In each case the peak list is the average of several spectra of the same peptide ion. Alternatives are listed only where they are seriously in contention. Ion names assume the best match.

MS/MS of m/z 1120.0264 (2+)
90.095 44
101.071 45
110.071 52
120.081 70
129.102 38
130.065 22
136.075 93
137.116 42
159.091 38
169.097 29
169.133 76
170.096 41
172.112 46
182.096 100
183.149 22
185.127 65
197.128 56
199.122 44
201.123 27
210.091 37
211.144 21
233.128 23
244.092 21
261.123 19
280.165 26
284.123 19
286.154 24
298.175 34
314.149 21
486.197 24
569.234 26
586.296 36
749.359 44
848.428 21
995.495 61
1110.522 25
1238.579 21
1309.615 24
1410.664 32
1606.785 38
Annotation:
* 101.071 = imm Q
* 120.081 = imm F
* 136.075 = imm Y
* 159.091 = imm W
* 286.154 = a2
* 314.149 = b2
* 486.197 = b4
* 569.234 = b5-H2O
Leading candidate: (+56.03)-WADGTPVTAQDFVYSWQR(+56.03) - 60%; another sequence or form - 40%

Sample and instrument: Taxonomy: Escherichia coli. Fragmentation: HCD.